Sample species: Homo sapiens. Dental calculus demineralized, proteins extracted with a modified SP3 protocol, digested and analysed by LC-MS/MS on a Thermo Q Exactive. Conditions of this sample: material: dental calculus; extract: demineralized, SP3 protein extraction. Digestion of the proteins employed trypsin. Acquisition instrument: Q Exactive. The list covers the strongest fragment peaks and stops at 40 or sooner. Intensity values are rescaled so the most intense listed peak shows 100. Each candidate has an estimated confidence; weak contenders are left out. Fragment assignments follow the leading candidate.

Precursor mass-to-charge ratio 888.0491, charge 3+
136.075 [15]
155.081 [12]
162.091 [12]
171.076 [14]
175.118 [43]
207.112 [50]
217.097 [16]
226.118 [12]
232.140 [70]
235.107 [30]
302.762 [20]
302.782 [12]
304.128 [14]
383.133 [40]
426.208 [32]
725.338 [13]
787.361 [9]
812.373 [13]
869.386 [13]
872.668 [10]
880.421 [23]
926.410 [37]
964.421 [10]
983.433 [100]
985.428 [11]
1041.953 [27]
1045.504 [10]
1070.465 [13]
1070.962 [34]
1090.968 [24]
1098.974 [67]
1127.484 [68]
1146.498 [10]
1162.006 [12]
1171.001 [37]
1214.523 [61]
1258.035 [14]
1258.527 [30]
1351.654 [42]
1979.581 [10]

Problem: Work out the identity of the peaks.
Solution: 175.12 is y1 +R, 232.14 is y2 +G, 383.13 is y3 +C[Trioxidation], 725.34 is y6 +SRV, 812.37 is y7 +S, 869.39 is y8 +G, 926.41 is y9 +G, 983.43 is y10 +G, 1146.50 is y11 +Y, 1041.95 is y22^2, 1070.47 is y23^2 +G, 1098.97 is y24^2 +G, 1127.48 is y25^2 +G, 1171.00 is y26^2 +S, 1214.52 is y27^2 +S, 1258.04 is y28^2 +S, 235.11 is b2 +FS, 964.42 is b12, 1090.97 is b25^2, 1162.01 is y26-18^2, 217.10 is b2-18, 304.13 is b3-18, 207.11 is a2, 136.08 is immonium Y, 1258.53 is y28^2 iso1

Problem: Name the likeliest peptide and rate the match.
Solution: FSSSGGGGGGGRFSSSSGYGGGSSRVC[Trioxidation]GR, 90%